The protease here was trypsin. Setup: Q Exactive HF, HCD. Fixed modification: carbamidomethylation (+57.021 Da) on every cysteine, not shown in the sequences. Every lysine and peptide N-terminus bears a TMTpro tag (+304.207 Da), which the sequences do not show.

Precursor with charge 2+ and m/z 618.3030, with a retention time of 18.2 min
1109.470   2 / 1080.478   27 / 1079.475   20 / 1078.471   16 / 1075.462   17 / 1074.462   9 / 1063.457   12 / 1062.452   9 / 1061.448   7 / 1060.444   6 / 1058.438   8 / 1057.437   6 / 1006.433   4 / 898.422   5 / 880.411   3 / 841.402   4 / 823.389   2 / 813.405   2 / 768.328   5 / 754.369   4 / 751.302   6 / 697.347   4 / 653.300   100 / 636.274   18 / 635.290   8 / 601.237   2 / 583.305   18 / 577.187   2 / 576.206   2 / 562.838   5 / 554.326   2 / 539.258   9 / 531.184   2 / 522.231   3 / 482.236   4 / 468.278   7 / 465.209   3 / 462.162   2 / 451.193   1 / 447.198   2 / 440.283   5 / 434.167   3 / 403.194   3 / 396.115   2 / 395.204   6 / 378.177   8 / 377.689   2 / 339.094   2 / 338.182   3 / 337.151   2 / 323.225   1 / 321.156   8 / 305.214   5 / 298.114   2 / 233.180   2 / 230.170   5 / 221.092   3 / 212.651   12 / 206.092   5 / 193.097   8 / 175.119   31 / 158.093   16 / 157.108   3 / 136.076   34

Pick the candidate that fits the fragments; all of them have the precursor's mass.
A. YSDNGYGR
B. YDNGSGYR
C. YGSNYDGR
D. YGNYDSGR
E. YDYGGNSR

The peptide is YDNGSGYR (B). Number of matched b and y ions: 5 for A, 13 for B, 3 for C, 3 for D and 5 for E.

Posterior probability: 99%
Ions assigned: y6 at 653.300; Y immonium at 136.076; y1 at 175.119; y6-NH3 at 636.274; b2 at 583.305; y1-NH3 at 158.093; y5 at 539.258; y2-NH3 at 321.156; y6-H2O at 635.290; y3-NH3 at 378.177; int(GY-CO) at 193.097; b1 at 468.278; y7-NH3 at 751.302; y3 at 395.204; y7 at 768.328; cleaved tag at 305.214; b6 at 898.422; a1 at 440.283; b5 at 841.402; b4 at 754.369; y4 at 482.236; b3 at 697.347; y5-NH3 at 522.231; b6-H2O at 880.411; int(GY) at 221.092; y2 at 338.182; y4-NH3 at 465.209; y1-H2O at 157.108; a5 at 813.405; b5-H2O at 823.389